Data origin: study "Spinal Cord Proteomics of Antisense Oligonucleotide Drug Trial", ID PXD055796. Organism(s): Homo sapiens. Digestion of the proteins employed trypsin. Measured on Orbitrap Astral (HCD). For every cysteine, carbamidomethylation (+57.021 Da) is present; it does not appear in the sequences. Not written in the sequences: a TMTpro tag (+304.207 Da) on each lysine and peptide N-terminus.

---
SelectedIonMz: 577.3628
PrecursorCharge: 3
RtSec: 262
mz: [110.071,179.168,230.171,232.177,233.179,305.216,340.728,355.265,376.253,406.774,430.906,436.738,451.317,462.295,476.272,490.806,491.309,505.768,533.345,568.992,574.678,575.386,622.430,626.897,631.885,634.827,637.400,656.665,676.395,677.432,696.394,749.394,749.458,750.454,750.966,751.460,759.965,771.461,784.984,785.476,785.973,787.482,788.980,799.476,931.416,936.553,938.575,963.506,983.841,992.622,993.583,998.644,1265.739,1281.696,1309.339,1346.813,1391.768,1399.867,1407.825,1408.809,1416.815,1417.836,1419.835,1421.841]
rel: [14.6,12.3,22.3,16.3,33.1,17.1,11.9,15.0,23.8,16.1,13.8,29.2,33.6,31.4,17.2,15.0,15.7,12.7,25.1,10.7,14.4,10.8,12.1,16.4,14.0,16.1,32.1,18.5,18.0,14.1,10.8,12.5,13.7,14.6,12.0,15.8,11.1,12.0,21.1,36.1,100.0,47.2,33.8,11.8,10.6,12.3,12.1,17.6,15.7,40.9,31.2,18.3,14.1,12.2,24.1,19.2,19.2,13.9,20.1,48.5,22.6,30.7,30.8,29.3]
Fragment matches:
451.317: y1
637.400: y2
936.553: y5
993.583: y6
462.295: b3^2
490.806: b4^2
305.216: whole tag
491.309: b4^2+i
Matches:
  KGEGIWK (confidence 0.90)
Calculated mass: 1729.0708 Da
Backbone bonds with an ion: 6 of 6
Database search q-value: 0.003
From protein: Protein C3orf33 (C3orf33, Q6P1S2)
Measured neutral mass: 1729.067 Da